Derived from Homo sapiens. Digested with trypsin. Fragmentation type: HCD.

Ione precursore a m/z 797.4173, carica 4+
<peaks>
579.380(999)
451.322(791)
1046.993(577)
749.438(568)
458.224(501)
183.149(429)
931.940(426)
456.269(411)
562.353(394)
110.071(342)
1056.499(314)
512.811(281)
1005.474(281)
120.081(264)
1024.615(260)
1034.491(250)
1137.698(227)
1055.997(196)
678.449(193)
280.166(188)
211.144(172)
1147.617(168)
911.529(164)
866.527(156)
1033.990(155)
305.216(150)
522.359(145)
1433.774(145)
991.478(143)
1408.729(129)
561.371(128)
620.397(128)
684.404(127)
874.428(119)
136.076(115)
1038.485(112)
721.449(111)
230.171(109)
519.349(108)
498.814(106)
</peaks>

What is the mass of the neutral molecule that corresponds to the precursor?
3185.640 Da; that is (m/z − 1.00728) times 4.

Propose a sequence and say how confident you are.
(+304.21)-TLTEPSVDFNHSDDFTPISTVQK(+304.21)
How sure: firm

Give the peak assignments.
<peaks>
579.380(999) y2
451.322(791) y1
1046.993(577) b16-H2O^2
749.438(568) b4
458.224(501) n/a
183.149(429) internal PI-CO
931.940(426) b14^2
456.269(411) n/a
562.353(394) y2-NH3
110.071(342) imm. H
1056.499(314) b16^2 13C
512.811(281) n/a
1005.474(281) b15^2
120.081(264) imm. F
1024.615(260) n/a
1034.491(250) n/a
1137.698(227) n/a
1055.997(196) b16^2
678.449(193) y3
280.166(188) n/a
211.144(172) internal PI
1147.617(168) b8
911.529(164) n/a
866.527(156) y5
1033.990(155) n/a
305.216(150) whole tag
522.359(145) n/a
1433.774(145) n/a
991.478(143) n/a
1408.729(129) b10
561.371(128) y2-H2O
620.397(128) b3
684.404(127) n/a
874.428(119) b13^2
136.076(115) n/a
1038.485(112) n/a
721.449(111) n/a
230.171(109) n/a
519.349(108) b2
498.814(106) n/a
</peaks>

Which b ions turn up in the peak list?
b2, b3, b4, b8, b10, b13, b14, b15 and b16.